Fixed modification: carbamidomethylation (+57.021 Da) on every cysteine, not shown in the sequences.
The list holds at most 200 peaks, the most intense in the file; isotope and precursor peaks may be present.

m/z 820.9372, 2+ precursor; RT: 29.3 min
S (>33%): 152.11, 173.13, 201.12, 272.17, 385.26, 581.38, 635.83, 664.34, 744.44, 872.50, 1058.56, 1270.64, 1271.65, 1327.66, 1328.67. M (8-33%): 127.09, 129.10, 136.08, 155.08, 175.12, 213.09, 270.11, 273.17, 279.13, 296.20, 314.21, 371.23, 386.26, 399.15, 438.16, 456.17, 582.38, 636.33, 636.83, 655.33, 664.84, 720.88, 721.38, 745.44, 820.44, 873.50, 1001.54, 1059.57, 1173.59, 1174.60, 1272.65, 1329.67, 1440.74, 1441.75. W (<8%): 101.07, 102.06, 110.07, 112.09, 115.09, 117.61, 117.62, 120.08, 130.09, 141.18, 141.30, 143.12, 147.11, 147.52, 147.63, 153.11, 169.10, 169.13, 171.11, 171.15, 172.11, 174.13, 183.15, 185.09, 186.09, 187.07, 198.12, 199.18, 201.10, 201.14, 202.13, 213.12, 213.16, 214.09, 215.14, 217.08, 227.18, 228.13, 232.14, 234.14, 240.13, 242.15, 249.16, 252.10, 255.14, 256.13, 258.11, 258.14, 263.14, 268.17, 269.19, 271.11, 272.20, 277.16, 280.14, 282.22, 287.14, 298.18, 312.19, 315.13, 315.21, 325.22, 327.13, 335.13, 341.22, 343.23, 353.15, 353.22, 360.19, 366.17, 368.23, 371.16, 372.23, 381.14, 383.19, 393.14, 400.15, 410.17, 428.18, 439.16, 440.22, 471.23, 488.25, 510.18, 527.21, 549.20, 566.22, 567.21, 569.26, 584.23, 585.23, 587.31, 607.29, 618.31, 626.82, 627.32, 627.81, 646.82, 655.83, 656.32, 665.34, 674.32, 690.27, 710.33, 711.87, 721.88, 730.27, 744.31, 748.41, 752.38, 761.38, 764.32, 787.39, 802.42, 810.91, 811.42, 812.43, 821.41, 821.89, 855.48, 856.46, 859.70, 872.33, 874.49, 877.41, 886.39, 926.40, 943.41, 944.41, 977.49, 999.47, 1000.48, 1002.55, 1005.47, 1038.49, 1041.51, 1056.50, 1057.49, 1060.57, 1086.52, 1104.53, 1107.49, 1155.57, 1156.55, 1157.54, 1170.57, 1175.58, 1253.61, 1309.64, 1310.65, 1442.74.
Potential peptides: {"SLIGPDGEQYK[+68.0262]LPR": "confident, 99%"}
Calculated mass: 1639.8570 Da; Mass error: +1.8 ppm; Share of listed intensity explained: 80%; Bond coverage: 12 of 13; Organism: Escherichia coli; Observed mass: 1639.860 Da; Order not fixed by the main ion series: S1-L2
Explained peaks:
101.07 imm(Q)
102.06 imm(E)
112.09 imm(R-NH3)
127.09 int. GP-CO
136.08 imm(Y)
143.12 int. IG-CO
155.08 int. GP
171.11 int. IG
173.13 a2
174.13 a2 13C
175.12 y1
185.09 int. PD-CO
187.07 int. GE
199.18 int. LI-CO
201.12 b2
202.13 b2 13C
213.09 int. PD
214.09 int. PD 13C
227.18 int. LI
255.14 y2-NH3
258.11 int. EQ
268.17 int. IGP
270.11 int. GPD
271.11 int. GPD 13C
272.17 y2
273.17 y2 13C
296.20 b3-H2O
314.21 b3
315.13 int. GEQ
315.21 b3 13C
327.13 int. GPDG
343.23 a4
353.22 b4-H2O
360.19 int. YK[+68.0262]
368.23 y3-NH3
371.23 b4
372.23 b4 13C
383.19 int. IGPD
385.26 y3
386.26 y3 13C
399.15 int. PDGE
400.15 int. PDGE 13C
488.25 int. QYK[+68.0262]
527.21 int. PDGEQ
581.38 y4
582.38 y4 13C
626.82 y10-H2O(2+)
635.83 y10(2+)
636.33 y10(2+) 13C
636.83 y10(2+) 13C2
655.33 y11-H2O(2+)
655.83 y11-H2O(2+) 13C
664.34 y11(2+)
664.84 y11(2+) 13C
665.34 y11(2+) 13C2
690.27 int. PDGEQY
711.87 y12-H2O(2+)
720.88 y12(2+)
721.38 y12(2+) 13C
721.88 y12(2+) 13C2
744.44 y5
745.44 y5 13C
855.48 y6-NH3
872.50 y6
873.50 y6 13C
1001.54 y7
1002.55 y7 13C
1058.56 y8
1059.57 y8 13C
1060.57 y8 13C2
1155.57 y9-H2O
1156.55 y9-NH3
1173.59 y9
1174.60 y9 13C
1253.61 y10-NH3
1270.64 y10
1271.65 y10 13C
1272.65 y10 13C2
1327.66 y11
1328.67 y11 13C
1329.67 y11 13C2
1440.74 y12
1441.75 y12 13C

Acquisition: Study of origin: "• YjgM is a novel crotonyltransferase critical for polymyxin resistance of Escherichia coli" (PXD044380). Taxon: Escherichia coli. The study asks whether lysine crotonylation occurs in Escherichia coli and how the crotonyltransferase YjgM affects polymyxin resistance through crotonylation of PmrA. Crotonylated peptides were enriched from whole-cell protein digests and analysed by LC-MS/MS. Only one wild-type run is deposited here. The sample: material: whole-cell protein; genotype: wild type; extract: crotonyl-lysine peptide enrichment. Proteins were subjected to digestion with trypsin. Data were collected with HCD fragmentation on Q Exactive.